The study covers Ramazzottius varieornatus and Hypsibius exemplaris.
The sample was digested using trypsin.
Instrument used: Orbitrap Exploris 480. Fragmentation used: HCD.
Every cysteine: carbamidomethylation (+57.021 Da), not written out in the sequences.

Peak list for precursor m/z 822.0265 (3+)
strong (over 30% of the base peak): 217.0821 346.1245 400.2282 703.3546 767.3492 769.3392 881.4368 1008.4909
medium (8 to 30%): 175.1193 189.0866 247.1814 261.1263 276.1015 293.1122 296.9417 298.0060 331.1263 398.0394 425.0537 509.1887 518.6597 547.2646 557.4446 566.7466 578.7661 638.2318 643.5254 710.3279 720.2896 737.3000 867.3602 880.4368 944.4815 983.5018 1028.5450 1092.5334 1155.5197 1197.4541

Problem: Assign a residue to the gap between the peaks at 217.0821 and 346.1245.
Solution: Gap of 129.0424 observed, consistent with residue mass 129.0426 for glutamate (E).

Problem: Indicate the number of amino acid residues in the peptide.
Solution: 20 residues in total.

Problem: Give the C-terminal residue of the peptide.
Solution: Arginine, symbol R.

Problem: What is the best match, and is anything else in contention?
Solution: SEEYEVESNELM(ox)QLGYM(ox)PQR
Estimated confidence: firm

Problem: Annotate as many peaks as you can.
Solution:
y6 767.3492
y3 400.2282
b2 217.0821
y6-CH4SO 703.3546
b3 346.1245
y8 1008.4909
y4 547.2646
a2 189.0866
EY internal 293.1122
y7 880.4368
b5 638.2318
y5 710.3279
y1 175.1193
b4 509.1887
y9 1155.5197
b6 737.3000
LM(ox) internal 261.1263
ESN internal 331.1263
M(ox)Q internal 276.1015

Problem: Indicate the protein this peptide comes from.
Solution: Uncharacterized protein (RvY_15624-1, A0A1D1VWR4, Ramazzottius varieornatus), residues 224 to 243.

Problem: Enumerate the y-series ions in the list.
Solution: y1, y3, y4, y5, y6, y7, y8 and y9.

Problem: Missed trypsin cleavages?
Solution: No, none.